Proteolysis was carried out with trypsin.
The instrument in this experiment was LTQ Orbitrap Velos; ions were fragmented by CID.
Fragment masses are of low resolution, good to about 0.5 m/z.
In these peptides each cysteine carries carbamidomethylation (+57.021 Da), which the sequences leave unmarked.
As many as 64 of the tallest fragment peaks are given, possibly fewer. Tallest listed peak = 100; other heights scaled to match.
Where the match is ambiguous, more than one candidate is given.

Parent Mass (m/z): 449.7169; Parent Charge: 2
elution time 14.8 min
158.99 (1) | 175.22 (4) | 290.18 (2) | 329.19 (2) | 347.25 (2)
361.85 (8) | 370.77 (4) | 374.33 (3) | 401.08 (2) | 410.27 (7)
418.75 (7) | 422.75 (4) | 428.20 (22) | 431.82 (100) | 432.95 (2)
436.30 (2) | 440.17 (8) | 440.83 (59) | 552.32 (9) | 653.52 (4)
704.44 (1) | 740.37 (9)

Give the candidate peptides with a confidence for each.
GTSTVYDR, 0.99

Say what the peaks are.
{"y1": 175.22, "y2": 290.18, "b4-H2O": 329.19, "b4": 347.25, "y6-H2O++": 361.85, "y6++": 370.77, "b5-H2O": 428.20, "precursor-H2O++": 440.83, "y4": 552.32, "y5": 653.52, "y6": 740.37}

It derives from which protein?
Glucose-methanol-choline oxidoreductase N-terminal domain-containing protein (BN1723_015435, A0A0G4MXX7), residues 604 to 611; number of other genes with the same peptide: 5.

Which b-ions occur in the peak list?
b4.

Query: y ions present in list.
y1, y2, y4, y5 and y6.

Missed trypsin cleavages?
No, none.